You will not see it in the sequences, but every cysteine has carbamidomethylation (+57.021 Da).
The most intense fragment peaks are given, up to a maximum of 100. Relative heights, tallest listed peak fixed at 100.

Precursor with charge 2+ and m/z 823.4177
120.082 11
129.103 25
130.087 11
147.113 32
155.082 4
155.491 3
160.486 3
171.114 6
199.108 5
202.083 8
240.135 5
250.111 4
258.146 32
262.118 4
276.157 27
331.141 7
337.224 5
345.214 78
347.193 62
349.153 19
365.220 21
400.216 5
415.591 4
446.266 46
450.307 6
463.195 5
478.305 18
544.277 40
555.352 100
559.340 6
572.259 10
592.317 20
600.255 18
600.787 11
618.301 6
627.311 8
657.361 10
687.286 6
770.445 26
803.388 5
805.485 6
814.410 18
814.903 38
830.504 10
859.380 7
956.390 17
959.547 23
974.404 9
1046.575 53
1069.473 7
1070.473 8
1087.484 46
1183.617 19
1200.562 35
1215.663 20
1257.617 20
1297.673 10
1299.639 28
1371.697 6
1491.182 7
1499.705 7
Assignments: 347.193 (y3); 1046.575 (y10); 446.266 (y4); 1087.484 (b10); 814.903 (prec-NH3²⁺); 1200.562 (b11); 147.113 (y1); 258.146 (y2-H2O); 1299.639 (b12); 276.157 (y2); 129.103 (y1-H2O); 959.547 (y9); 592.317 (y11²⁺); 349.153 (b3); 814.410 (prec-H2O²⁺); 600.255 (b5); 956.390 (b9-H2O); 130.087 (y1-NH3); 120.082 (imm(F)); 600.787 (b11²⁺); 1297.673 (y12); 572.259 (a5); 830.504 (y8); 974.404 (b9); 202.083 (b2); 1070.473 (b10-H2O+i); 1069.473 (b10-H2O); 1499.705 (b14); 331.141 (b3-H2O); 559.340 (y5); 171.114 (internal VA); 687.286 (b6); 463.195 (b4); 262.118 (internal FN)
Match: NSFNHSEGTLIVAEK
Confidence: 90%
Molecular formula: C71H112N20O25
Theoretical neutral mass: 1644.8107 Da
Share of listed intensity explained: 61%
Bond coverage: 12 of 14
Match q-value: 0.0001
From protein: Aspartokinase (lysC, O25827)
Observed mass: 1644.821 Da

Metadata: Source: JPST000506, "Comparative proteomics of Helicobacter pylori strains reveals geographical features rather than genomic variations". Peptides were produced with trypsin as the protease.